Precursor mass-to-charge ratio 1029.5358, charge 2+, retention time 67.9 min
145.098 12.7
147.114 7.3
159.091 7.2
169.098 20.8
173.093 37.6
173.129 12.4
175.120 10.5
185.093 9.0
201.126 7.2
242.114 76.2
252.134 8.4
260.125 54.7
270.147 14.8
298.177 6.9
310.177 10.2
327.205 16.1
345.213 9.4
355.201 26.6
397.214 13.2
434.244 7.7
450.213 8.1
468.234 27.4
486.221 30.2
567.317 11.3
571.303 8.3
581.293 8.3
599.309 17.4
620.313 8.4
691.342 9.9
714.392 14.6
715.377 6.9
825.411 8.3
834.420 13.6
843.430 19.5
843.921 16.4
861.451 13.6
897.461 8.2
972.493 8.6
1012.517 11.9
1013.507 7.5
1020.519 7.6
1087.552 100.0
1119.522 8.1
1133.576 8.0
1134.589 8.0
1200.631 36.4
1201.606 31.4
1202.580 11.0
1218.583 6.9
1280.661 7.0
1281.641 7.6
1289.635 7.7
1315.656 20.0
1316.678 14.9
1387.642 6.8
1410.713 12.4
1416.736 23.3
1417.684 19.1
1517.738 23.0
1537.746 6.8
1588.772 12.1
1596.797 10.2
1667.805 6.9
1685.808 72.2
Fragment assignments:
y1	147.114
y2	310.177
y3	397.214
y5	567.317
y6	714.392
y7	861.451
y9	1087.552
y10	1200.631
y11	1315.656
y13	1517.738
y14	1588.772
y15(2+)	843.430
b2	173.093
b3	260.125
y8-H2O	972.493
y15-H2O(2+)	834.420
b3-H2O	242.114
b4-H2O	355.201
a2	145.098
p-H2O(2+)	1020.519
internal-PA	169.098
internal-SL-CO	173.129
internal-SL	201.126
internal-PAT-H2O	252.134
internal-PAT	270.147
internal-SLP	298.177
internal-PATTD	486.221
internal-PATTDL	599.309
internal-PEFFV	620.313
Top candidate: TASLPATTDLPEFFVASYK
Match confidence: high, 99%
Molecular formula: C96H144N20O30
Theoretical neutral mass: 2057.0357 Da
Precursor error: +10.4 ppm
Bonds covered: 14 of 18
Neutral mass: 2057.057 Da
Residues the ladder does not order: T1-A2, P11-E12, V15-A16

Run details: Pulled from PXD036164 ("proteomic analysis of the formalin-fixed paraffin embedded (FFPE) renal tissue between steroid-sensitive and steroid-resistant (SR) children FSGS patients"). The sample is from Homo sapiens. Pediatric focal segmental glomerulosclerosis patients were compared by steroid response to find proteins and pathways linked to steroid resistance. Formalin-fixed paraffin-embedded renal biopsies from steroid-sensitive and steroid-resistant patients were profiled by label-free LC-MS/MS proteomics. Conditions of this sample: material: kidney biopsy, formalin-fixed paraffin-embedded; clinical group: focal segmental glomerulosclerosis (children). Enzyme used for proteolysis: trypsin. Acquisition: HCD on Q Exactive HF.